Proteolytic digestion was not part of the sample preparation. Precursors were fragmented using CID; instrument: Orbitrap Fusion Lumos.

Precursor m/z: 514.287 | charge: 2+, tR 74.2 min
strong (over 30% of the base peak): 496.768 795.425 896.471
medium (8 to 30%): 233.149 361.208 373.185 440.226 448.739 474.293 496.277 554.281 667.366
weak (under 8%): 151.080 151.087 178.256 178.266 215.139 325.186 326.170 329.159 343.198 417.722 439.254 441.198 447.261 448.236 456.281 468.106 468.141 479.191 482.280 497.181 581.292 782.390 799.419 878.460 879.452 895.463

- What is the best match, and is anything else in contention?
  IPDEVLQTL
How sure: 85%
Alternative assignments: DPLVELQTL (confidence 10%)
More than one sequence is compatible with the scan.

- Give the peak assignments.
  233.149 (y2 +TL) | 361.208 (y3 +Q) | 474.293 (y4 +L) | 326.170 (b3 +IPD) | 554.281 (b5 +EV) | 667.366 (b6 +L) | 795.425 (b7 +Q) | 896.471 (b8 +T) | 215.139 (y2-H2O) | 343.198 (y3-H2O) | 456.281 (y4-H2O) | 799.419 (y7-H2O) | 878.460 (b8-H2O) | 879.452 (b8-NH3) | 441.198 (int. PDEV)

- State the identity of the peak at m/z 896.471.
  You are looking at b8 at m/z 896.471, which corresponds to the first 8 residues (IPDEVLQT), charge 1+.

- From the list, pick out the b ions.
  b3, b5, b6, b7 and b8.

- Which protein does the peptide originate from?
  Zinc finger protein 148 (ZNF148, Q9UQR1), residues 536 to 544.